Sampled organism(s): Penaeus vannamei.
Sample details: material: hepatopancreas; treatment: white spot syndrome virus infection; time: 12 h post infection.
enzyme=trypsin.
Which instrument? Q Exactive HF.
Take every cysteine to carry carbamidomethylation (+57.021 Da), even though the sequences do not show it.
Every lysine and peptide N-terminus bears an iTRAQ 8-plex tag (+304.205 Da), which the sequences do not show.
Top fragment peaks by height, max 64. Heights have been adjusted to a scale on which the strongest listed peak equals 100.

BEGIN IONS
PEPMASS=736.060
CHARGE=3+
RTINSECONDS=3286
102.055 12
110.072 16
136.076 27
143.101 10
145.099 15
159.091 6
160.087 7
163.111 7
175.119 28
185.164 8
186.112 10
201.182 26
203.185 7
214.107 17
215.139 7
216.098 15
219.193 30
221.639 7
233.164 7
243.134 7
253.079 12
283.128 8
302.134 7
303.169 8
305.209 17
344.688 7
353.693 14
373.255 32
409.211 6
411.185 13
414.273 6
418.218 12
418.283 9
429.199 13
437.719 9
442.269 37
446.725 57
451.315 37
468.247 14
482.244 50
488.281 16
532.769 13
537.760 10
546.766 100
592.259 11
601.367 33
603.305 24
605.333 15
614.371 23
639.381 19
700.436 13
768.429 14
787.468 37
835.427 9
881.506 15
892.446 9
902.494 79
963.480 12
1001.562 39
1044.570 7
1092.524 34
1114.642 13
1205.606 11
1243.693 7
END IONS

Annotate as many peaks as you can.
y(1) +R = 175.12, y(3) +VV = 373.26, y(4) +D = 488.28, y(5) +L = 601.37, y(6) +V = 700.44, y(7) +S = 787.47, y(8) +D = 902.49, y(9) +V = 1001.56, y(10) +L = 1114.64, y(11) +E = 1243.69, b(1) +H = 442.27, b(1)^2 = 221.64, b(2) +Y = 605.33, b(2)^2 = 303.17, b(3)^2 +T = 353.69, b(4) +E = 835.43, b(4)^2 = 418.22, b(5) +G = 892.45, b(5)^2 = 446.73, b(6) +A = 963.48, b(6)^2 = 482.24, b(7) +E = 1092.52, b(7)^2 = 546.77, b(8) +L = 1205.61, b(8)^2 = 603.31, b(3)-18^2 = 344.69, b(4)-18^2 = 409.21, b(5)-18^2 = 437.72, b(7)-18^2 = 537.76, a(1) = 414.27, internal EL-28 = 215.14, internal EL = 243.13, internal VDS = 302.13, immonium E = 102.06, immonium H = 110.07, immonium Y = 136.08

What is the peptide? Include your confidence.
{"HYTEGAELVDSVLDVVR": 0.99}

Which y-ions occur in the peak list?
y1, y3, y4, y5, y6, y7, y8, y9, y10 and y11.

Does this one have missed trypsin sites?
Count: 0.

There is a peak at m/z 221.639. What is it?
The identity of the m/z 221.639 peak is b(1)^2: the first residue (H), charge 2+.